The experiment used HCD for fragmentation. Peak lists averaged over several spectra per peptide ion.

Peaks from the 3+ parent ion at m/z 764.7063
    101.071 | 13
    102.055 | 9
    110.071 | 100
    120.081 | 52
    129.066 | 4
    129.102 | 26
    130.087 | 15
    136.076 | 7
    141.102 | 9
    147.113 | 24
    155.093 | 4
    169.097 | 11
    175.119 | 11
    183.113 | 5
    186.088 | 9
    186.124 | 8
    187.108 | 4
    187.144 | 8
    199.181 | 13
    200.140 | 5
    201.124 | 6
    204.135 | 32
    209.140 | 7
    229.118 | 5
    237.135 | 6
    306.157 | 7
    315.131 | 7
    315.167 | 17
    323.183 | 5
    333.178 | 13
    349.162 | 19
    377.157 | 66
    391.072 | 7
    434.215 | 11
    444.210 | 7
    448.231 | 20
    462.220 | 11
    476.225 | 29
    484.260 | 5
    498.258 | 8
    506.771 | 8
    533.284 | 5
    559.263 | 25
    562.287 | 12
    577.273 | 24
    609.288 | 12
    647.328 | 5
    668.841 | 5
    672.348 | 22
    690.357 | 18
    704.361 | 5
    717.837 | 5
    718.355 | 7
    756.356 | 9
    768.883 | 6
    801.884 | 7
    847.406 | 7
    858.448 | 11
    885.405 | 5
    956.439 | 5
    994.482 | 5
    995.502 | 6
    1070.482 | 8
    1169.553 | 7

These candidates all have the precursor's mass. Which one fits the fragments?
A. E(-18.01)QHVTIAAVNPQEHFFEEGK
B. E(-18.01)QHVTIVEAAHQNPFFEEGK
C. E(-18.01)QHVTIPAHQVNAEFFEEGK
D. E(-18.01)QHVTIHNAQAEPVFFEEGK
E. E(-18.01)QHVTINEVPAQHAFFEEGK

Answer: C
Per candidate, the matched b and y ions number 13 for A, 13 for B, 23 for C, 14 for D and 13 for E.

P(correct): 0.99
Fragment annotation:
* 147.113 = y1 +K
* 204.135 = y2 +G
* 333.178 = y3 +E
* 462.220 = y4 +E
* 609.288 = y5 +F
* 756.356 = y6 +F
* 885.405 = y7 +E
* 956.439 = y8 +A
* 1070.482 = y9 +N
* 1169.553 = y10 +V
* 717.837 = y12 2+ +HQ
* 801.884 = y14 2+ +PA
* 377.157 = b3 +E(-18.01)QH
* 476.225 = b4 +V
* 577.273 = b5 +T
* 690.357 = b6 +I
* 858.448 = b8 +PA
* 995.502 = b9 +H
* 498.258 = b9 2+
* 562.287 = b10 2+ +Q
* 668.841 = b12 2+ +VN
* 704.361 = b13 2+ +A
* 768.883 = b14 2+ +E
* 129.102 = y1-H2O
* 130.087 = y1-NH3
* 186.124 = y2-H2O
* 187.108 = y2-NH3
* 315.167 = y3-H2O
* 444.210 = y4-H2O
* 559.263 = b5-H2O
* 672.348 = b6-H2O
* 349.162 = a3
* 448.231 = a4
* 141.102 = internal-PA-CO
* 169.097 = internal-PA
* 183.113 = internal-VT-H2O
* 186.088 = internal-NA
* 201.124 = internal-VT
* 209.140 = internal-HV-CO
* 237.135 = internal-HV
* 306.157 = internal-PAH
* 315.131 = internal-NAE
* 434.215 = internal-PAHQ
* 533.284 = internal-PAHQV
* 647.328 = internal-PAHQVN
* 101.071 = Q immonium
* 102.055 = E immonium
* 110.071 = H immonium
* 120.081 = F immonium